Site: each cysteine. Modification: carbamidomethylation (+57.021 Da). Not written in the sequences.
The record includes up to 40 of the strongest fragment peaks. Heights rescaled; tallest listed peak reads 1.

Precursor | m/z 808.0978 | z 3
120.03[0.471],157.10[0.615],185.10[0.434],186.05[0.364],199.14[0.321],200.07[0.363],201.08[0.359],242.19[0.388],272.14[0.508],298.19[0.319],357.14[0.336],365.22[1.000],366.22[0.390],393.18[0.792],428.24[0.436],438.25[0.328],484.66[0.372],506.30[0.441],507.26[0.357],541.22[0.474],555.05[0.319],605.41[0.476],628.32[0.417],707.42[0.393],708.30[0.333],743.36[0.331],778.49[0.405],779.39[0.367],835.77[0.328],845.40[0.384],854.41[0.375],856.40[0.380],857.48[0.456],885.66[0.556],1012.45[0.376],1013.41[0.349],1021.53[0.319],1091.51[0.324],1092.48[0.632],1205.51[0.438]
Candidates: {"DRDIAELAQLQAEILDAVWPR": 0.90}
Calculated mass: 2421.2652 Da
Error: +2.6 ppm
Bonds covered: 4 of 20
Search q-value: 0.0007
Observed mass: 2421.272 Da
Residues whose order the peaks leave open: D1-Q9, L10-I14, A17-R21
What each peak is:
| m/z | ion |
|---|---|
| 157.10 | y1-18 |
| 272.14 | y2 or b2 |
| 628.32 | y5 |
| 743.36 | y6 |
| 856.40 | y7 |
| 1012.45 | b9 |

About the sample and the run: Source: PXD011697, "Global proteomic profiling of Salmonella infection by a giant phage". This one is from Salmonella phage SPN3US. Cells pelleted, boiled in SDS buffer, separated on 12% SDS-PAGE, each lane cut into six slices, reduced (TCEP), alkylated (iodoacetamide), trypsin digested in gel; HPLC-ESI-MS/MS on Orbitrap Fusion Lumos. Digestion enzyme: trypsin. Measurements were performed with Orbitrap Fusion Lumos as the instrument. Low-resolution MS/MS; allow 0.5 m/z on fragment masses.